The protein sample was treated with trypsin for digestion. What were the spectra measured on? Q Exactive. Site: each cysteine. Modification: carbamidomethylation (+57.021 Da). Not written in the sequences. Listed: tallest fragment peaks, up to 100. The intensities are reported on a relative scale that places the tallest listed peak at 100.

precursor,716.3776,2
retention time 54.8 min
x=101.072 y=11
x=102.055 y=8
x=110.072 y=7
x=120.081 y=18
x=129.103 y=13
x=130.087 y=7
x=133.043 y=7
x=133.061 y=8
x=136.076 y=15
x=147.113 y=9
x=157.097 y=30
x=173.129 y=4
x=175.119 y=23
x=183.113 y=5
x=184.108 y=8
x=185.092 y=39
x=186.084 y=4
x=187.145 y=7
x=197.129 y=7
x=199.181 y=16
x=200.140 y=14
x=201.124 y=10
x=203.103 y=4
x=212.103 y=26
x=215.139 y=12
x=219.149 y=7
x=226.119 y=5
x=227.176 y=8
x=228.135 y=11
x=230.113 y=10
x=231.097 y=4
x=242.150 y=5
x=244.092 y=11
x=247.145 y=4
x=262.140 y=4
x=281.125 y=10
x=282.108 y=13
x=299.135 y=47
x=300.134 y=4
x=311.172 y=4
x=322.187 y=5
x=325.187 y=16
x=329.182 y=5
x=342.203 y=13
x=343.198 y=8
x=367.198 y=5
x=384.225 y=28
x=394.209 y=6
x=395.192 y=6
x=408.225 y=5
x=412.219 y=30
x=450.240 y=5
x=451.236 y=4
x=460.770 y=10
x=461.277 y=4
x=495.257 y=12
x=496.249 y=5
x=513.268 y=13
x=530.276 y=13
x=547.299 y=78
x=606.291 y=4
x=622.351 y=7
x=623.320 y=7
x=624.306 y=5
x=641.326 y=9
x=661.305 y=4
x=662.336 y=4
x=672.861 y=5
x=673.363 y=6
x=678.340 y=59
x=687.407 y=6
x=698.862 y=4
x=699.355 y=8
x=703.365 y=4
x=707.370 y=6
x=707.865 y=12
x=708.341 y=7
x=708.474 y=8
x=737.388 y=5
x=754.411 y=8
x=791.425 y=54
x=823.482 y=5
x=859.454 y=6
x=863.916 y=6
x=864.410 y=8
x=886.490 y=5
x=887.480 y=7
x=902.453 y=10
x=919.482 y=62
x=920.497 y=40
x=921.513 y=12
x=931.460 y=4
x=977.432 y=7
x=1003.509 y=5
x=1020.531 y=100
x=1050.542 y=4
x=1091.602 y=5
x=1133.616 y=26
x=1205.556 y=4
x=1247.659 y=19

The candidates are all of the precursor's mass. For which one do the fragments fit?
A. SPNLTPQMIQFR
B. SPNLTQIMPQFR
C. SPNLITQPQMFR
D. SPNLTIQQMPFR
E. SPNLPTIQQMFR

Option B: SPNLTQIMPQFR. Matches among the b and y ions: 12 for A, 16 for B, 11 for C, 13 for D and 9 for E.

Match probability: 0.99
Identified fragments:
Q immonium 101.07
F immonium 120.08
a2+ 157.10
y1+ 175.12
internal PN-CO 184.11
b2+ 185.09
internal LT-CO 187.15
internal LT-H2O 197.13
internal NL-CO 200.14
internal PN 212.10
internal LT 215.14
internal PQ 226.12
internal NL 228.14
internal TQ 230.11
internal QI 242.15
b3-H2O+ 281.13
b3-NH3+ 282.11
b3+ 299.14
b3+ isotope 300.13
internal NLT-H2O 311.17
y2+ 322.19
internal PNL 325.19
internal NLT 329.18
internal LTQ 343.20
a4+ 384.23
b4-H2O+ 394.21
b4-NH3+ 395.19
b4+ 412.22
b5-H2O+ 495.26
b5+ 513.27
y4-NH3+ 530.28
y4+ 547.30
b6-H2O+ 623.32
b6+ 641.33
y11++ 672.86
y11++ isotope 673.36
y5+ 678.34
precursor-H2O++ 707.37
precursor-NH3++ 707.87
b7-NH3+ 737.39
b7+ 754.41
y6+ 791.43
y7-NH3+ 902.45
y7+ 919.48
y7+ isotope 920.50
y7+ 2nd isotope 921.51
y8-NH3+ 1003.51
y8+ 1020.53
y9+ 1133.62
y10+ 1247.66